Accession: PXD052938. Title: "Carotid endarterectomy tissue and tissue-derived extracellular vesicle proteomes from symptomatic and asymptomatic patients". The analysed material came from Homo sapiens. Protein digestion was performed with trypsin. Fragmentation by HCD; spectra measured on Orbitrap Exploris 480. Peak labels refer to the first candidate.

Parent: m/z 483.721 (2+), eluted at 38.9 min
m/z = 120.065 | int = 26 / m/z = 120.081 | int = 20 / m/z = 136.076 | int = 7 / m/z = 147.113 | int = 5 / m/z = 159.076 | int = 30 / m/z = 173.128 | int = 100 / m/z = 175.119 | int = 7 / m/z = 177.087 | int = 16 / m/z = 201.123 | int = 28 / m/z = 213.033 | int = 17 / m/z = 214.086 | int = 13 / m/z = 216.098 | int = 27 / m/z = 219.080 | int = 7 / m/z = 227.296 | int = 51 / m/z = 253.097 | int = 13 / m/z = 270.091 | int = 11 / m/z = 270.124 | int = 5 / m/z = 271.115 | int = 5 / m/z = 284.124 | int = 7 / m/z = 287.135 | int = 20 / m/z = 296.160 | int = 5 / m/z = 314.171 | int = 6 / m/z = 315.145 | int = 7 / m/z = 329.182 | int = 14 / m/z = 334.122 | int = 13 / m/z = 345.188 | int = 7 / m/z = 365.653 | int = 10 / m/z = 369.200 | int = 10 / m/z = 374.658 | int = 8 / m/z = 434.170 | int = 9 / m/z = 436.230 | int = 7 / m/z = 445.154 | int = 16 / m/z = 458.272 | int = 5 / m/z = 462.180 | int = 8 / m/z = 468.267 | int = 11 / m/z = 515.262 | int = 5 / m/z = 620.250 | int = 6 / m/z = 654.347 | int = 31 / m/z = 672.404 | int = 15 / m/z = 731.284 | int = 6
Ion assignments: {"y1+ +T": 120.065, "y2+ +G": 177.087, "b2+ +SL": 201.123, "b3+ +Q": 329.182, "b4+ +W": 515.262, "y2-H2O+": 159.076, "y3-H2O+": 216.098, "y4-H2O+": 287.135, "y5-H2O+": 434.170, "y6-H2O+": 620.250, "a2+": 173.128, "M(+15.99)A internal": 219.080, "QW internal": 315.145, "WM(+15.99) internal": 334.122, "QWM(+15.99) internal": 462.180}
Putative peptide: SLQWM(+15.99)AGGT
Conf.: 0.98
Matched intensity: 51%
Bonds covered: 5 of 8
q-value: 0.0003
Protein match: Collagen alpha-1(VI) chain (COL6A1, P12109)
Termini: one end was not made by the enzyme